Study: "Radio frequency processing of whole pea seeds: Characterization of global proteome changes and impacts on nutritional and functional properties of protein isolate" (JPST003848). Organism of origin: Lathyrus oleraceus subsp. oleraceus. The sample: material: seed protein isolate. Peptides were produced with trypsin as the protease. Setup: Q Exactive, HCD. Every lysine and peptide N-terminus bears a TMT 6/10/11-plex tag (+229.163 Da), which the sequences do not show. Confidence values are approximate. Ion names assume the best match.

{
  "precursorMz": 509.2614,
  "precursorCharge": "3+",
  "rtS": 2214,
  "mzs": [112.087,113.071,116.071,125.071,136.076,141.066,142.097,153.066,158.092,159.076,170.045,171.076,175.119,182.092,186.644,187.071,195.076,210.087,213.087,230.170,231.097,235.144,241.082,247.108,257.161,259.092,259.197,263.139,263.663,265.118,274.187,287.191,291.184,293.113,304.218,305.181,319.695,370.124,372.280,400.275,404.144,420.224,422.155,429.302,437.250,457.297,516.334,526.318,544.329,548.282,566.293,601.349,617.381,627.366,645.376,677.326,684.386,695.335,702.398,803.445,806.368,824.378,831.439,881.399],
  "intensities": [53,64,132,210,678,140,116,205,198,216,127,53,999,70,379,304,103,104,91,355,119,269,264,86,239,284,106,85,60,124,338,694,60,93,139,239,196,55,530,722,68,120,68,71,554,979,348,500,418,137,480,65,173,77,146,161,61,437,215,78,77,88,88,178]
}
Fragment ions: 175.12: y1 +R | 274.19: y2 +V | 437.25: y3 +Y | 566.29: y4 +E | 695.34: y5 +E | 824.38: y6 +E | 881.40: y7 +G | 287.19: b1 +G | 400.28: b2 +I | 457.30: b3 +G | 544.33: b4 +S | 645.38: b5 +T | 702.40: b6 +G | 831.44: b7 +E | 158.09: y1-NH3 | 257.16: y2-NH3 | 420.22: y3-NH3 | 548.28: y4-H2O | 677.33: y5-H2O | 806.37: y6-H2O | 526.32: b4-H2O | 627.37: b5-H2O | 684.39: b6-H2O | 259.20: a1 | 372.28: a2 | 429.30: a3 | 516.33: a4 | 617.38: a5 | 803.45: a7 | 141.07: int(TG-H2O) | 159.08: int(TG) | 187.07: int(GE) | 231.10: int(EE-CO) | 235.14: int(YV-CO) | 241.08: int(EE-H2O) | 259.09: int(EE) | 263.14: int(YV) | 265.12: int(EY-CO) | 293.11: int(EY) | 404.14: int(EEY-H2O) | 422.16: int(EEY) | 112.09: R-NH3 immonium | 136.08: Y immonium | 230.17: cleaved tag
Peptide matches:
1) GIGSTGEEEYVR (0.99)
Chemical formula: C62[13C]4H105N16[15N]O24
Explained intensity: 83%
Source protein: Dehydrin (KIW84_011009, A0A9D4YMF5)
Position in protein: 287-298
Precursor neutral mass: 1524.762 Da
Order not shown by the fragments: none